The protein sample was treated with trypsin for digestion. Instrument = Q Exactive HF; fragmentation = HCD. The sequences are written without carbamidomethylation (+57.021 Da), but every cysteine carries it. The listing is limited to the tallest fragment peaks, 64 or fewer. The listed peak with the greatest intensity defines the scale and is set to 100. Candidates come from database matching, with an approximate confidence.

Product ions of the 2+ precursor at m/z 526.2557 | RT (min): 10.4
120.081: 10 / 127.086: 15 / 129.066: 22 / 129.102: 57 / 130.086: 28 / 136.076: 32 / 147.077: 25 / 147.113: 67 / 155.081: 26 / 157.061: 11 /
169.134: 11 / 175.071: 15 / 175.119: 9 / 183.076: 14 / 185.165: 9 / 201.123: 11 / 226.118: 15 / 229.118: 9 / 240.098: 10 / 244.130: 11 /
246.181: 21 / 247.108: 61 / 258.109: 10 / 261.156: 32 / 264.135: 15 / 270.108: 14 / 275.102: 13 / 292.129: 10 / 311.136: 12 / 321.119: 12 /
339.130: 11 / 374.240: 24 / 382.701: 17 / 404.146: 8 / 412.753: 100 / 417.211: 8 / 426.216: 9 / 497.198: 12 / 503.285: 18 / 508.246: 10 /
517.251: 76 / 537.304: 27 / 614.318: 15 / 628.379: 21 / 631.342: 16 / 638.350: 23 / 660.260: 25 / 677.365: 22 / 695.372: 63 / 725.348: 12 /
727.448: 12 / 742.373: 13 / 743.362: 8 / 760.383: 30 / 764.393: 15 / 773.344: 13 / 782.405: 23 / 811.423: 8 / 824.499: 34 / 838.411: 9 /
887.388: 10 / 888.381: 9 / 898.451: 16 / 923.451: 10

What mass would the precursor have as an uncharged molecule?
The neutral mass is 1050.497 Da, from (m/z − 1.00728) × 2.

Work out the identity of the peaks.
129.102 is y1-H2O+ | 130.086 is y1-NH3+ | 136.076 is imm Y | 147.077 is int. SS-CO | 147.113 is y1+ | 155.081 is a2+ | 157.061 is int. SS-H2O | 175.071 is int. SS | 183.076 is b2+ | 246.181 is y2+ | 264.135 is int. YQ-CO | 270.108 is b3+ | 292.129 is int. YQ | 339.130 is b4-H2O+ | 374.240 is y3+ | 382.701 is y7-H2O++ | 426.216 is y8-H2O++ | 497.198 is b6-H2O+ | 517.251 is precursor-H2O++ | 537.304 is y4+ | 638.350 is y5+ | 660.260 is b7-H2O+ | 677.365 is y6-H2O+ | 695.372 is y6+ | 764.393 is y7-H2O+ | 782.405 is y7+ | 887.388 is b9-H2O+ | 888.381 is b9-NH3+ | 923.451 is y9-NH3+

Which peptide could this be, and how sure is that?
1. (-17.03)-QASSGTYQVK: 99%

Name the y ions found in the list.
y1, y2, y3, y4, y5, y6 and y7.

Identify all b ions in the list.
b2 and b3.

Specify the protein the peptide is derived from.
Uncharacterized protein (F2P81_011622, A0A6A4SWR1), residues 838 to 847 (not unique: other genes encoding it, 2).